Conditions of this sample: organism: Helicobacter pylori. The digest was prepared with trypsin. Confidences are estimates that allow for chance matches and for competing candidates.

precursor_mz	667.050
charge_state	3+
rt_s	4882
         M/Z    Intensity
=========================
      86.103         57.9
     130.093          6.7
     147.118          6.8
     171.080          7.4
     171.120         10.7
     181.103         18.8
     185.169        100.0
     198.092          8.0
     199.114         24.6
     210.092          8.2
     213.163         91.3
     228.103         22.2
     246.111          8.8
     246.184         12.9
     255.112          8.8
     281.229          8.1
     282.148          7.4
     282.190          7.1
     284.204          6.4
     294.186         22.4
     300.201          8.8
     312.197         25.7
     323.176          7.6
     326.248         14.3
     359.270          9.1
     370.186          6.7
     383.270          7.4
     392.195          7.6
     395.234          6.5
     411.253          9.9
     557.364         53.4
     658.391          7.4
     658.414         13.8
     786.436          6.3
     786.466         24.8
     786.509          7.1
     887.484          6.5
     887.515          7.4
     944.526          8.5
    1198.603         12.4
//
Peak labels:
m/z 147.12: y1 +K
m/z 246.18: y2 +V
m/z 359.27: y3 +I
m/z 557.36: y5 +PT
m/z 658.41: y6 +T
m/z 786.47: y8 +GA
m/z 887.52: y9 +T
m/z 944.53: y10 +G
m/z 213.16: b2 +LV
m/z 326.25: b3 +I
m/z 1198.60: y14-H2O
m/z 185.17: a2
m/z 228.10: STG-H2O internal
m/z 246.11: STG internal
m/z 294.19: PTI-H2O internal
m/z 312.20: PTI internal
Plausible peptides:
* LVIVSTGLGGGTGTGATPTIVK - 0.90
Theoretical neutral mass: 1998.1361 Da
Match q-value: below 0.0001
Taxon: Helicobacter pylori
Order taken from the database: L1-V2, V4-T12, G15-A16, P18-T19